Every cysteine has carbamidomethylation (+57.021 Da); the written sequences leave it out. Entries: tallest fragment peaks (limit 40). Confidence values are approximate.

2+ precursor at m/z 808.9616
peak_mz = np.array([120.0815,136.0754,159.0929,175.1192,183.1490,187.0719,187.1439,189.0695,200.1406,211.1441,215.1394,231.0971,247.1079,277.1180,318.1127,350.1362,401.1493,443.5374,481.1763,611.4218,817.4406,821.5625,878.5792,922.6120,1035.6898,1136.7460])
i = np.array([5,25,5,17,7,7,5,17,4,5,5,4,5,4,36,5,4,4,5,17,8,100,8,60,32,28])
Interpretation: MGEYTLTPLPLLLR
Estimated probability: 99%
Not ruled out: none found
Monoisotopic mass: 1615.9008 Da
Matched intensity: 87%
Source protein: Replication restart protein PriA (priA, A1B4Z1)
Organism: Paracoccus denitrificans
Measured neutral mass: 1615.909 Da
Labelled peaks: y7 at 821.56; y8 at 922.61; b3 at 318.11; y9 at 1035.69; y10 at 1136.75; Imm-Y at 136.08; y5 at 611.42; y1 at 175.12; b2 at 189.07; PL-CO internal at 183.15; GE internal at 187.07; GEY internal at 350.14; TL-CO internal at 187.14; TL internal at 215.14; PL internal at 211.14; b4 at 481.18

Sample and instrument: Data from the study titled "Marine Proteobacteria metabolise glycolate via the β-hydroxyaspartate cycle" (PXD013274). Derived from Paracoccus denitrificans PD1222. Recorded for this sample: strain: PD1222; material: cells; time: mid-exponential phase; extract: SDS lysate, tryptic peptides (SP3). The proteins underwent trypsin digestion. Spectrometer: Q Exactive.